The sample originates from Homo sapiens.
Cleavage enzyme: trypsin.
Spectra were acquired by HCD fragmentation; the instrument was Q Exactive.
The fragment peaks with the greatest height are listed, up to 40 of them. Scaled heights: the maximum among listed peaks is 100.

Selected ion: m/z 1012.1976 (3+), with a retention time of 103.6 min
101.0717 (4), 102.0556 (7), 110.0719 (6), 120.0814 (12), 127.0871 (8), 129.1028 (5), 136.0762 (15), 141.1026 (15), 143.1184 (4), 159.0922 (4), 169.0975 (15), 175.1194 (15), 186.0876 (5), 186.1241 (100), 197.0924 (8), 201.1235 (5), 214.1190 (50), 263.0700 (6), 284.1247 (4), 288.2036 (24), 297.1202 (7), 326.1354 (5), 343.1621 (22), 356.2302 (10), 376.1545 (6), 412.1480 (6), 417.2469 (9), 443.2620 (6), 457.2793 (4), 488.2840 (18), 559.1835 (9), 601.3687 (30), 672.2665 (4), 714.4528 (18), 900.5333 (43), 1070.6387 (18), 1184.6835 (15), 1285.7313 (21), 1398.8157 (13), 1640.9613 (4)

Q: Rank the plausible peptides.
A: NVEGQDM(+15.99)LYQSLK(+114.04)LTNGIWILAELR - 0.99

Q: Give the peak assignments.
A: y1 = 175.1194; y2 = 288.2036; y3 = 417.2469; y4 = 488.2840; y5 = 601.3687; y6 = 714.4528; y7 = 900.5333; y9 = 1070.6387; y10 = 1184.6835; y11 = 1285.7313; y12 = 1398.8157; y13 = 1640.9613; b2 = 214.1190; b3 = 343.1621; b2-NH3 = 197.0924; b3-NH3 = 326.1354; a2 = 186.1241; internal GQ = 186.0876; internal SL = 201.1235; internal DM(+15.99) = 263.0700; internal LK(+114.04) = 356.2302; internal DM(+15.99)L = 376.1545; internal SLK(+114.04) = 443.2620; internal K(+114.04)LT = 457.2793; immonium Q = 101.0717; immonium E = 102.0556; immonium Y = 136.0762; immonium W = 159.0922

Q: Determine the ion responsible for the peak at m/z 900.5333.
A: It is y7 at m/z 900.5333: the last 7 residues (WILAELR), charge 1+.

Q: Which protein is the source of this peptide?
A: AP-2 complex subunit beta (AP2B1, P63010), residues 880 to 904.

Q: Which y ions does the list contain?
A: y1, y2, y3, y4, y5, y6, y7, y9, y10, y11, y12 and y13.